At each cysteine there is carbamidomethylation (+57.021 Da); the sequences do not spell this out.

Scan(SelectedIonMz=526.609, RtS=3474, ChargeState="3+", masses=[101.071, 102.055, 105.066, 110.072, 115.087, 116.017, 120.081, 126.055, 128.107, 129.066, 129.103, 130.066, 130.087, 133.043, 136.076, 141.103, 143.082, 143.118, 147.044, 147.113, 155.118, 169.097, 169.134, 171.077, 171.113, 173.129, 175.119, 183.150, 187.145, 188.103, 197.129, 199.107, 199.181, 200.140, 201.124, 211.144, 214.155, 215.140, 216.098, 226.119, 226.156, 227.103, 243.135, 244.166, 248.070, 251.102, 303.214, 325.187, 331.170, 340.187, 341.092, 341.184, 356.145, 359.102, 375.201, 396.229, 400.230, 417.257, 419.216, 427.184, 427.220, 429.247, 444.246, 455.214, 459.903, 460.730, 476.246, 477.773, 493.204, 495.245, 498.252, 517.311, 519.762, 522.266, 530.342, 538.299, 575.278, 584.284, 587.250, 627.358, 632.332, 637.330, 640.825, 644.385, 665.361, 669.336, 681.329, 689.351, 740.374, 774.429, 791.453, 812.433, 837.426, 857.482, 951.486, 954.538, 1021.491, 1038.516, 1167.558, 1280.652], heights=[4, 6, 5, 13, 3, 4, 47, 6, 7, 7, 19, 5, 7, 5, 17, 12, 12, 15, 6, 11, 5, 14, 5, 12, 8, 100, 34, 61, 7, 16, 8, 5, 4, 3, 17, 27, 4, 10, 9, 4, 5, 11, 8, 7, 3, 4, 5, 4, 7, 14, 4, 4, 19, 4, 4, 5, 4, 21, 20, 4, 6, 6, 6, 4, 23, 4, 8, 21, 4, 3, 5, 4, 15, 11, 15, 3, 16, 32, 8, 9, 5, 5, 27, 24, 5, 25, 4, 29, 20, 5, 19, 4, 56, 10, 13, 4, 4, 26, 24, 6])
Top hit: SIPLESCFNINKR
Confidence: firm, 99%
Modified residues: only the fixed ones
Chemical formula: C68H112N20O21S
Protein match: Insulin receptor substrate 1 (IRS1, P35568)
Position in protein: 63-75
Protein's organism: Homo sapiens
Precursor neutral mass: 1576.805 Da
Explained peaks: Imm-E 102.055, Imm-F 120.081, Imm-C(cam) 133.043, a2 173.129, y1 175.119, int. IP-CO 183.150, b2 201.124, int. IP 211.144, int. LE-CO 215.140, int. LE 243.135, int. SC 248.070, y2 303.214, int. PLE 340.187, int. FNI 375.201, y6^2+ 396.229, y3-NH3 400.230, y3 417.257, int. PLES 427.220, y11^3+ 459.903, y7^2+ 476.246, y8^2+ 519.762, y4 530.342, y9-H2O^2+ 575.278, y9^2+ 584.284, int. PLESC 587.250, y5-NH3 627.358, y10^2+ 640.825, y5 644.385, y11^2+ 689.351, y6-NH3 774.429, y6 791.453, y7 951.486, y8-NH3 1021.491, y8 1038.516, y9 1167.558, y10 1280.652

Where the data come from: In terms of species, the sample is from Homo sapiens. Sample details: material: bladder tissue; method: LC-MS/MS, Q Exactive HF. The digesting enzyme was trypsin. Peptide fragmentation: HCD.